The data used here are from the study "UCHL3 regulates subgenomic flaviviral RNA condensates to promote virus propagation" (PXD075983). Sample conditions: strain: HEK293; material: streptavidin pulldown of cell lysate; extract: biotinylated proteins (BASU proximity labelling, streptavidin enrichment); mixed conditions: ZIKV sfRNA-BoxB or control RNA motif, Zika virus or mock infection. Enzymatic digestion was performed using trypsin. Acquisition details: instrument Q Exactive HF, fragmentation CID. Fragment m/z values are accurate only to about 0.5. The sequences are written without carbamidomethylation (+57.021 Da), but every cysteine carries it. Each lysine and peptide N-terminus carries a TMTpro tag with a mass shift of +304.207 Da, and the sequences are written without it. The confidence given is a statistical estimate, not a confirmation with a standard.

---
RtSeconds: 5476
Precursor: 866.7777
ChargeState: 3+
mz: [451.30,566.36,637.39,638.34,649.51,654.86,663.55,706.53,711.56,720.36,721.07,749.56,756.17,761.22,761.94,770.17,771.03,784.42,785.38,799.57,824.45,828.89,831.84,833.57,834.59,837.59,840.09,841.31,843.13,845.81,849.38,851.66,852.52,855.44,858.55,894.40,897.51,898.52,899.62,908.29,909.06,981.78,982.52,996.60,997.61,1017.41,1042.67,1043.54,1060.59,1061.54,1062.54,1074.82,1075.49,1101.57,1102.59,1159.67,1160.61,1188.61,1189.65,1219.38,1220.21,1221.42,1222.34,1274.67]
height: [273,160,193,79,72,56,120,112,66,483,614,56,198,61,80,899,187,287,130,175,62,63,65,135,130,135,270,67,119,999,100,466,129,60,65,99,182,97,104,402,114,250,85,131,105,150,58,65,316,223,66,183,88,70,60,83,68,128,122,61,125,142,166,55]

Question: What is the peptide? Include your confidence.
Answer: LEYNYNSHNVYIM(ox)ADK (99%)

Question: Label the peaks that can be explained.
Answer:
451.30,y1
566.36,y2
637.39,y3
638.34,y3 13C
663.55,b8(2+)
720.36,b9(2+)
749.56,y10(2+)
770.17,b10(2+)
784.42,y4
785.38,y4 13C
824.45,b4
851.66,b11(2+)
897.51,y5
898.52,y5 13C
908.29,b12(2+)
981.78,b13(2+)
1043.54,y6-17
1060.59,y6
1061.54,y6 13C
1074.82,b15(2+)
1101.57,b6
1102.59,b6 13C
1159.67,y7
1188.61,b7
1189.65,b7 13C

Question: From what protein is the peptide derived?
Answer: Green fluorescent protein (GFP, P42212, Aequorea victoria), residues 141 to 156.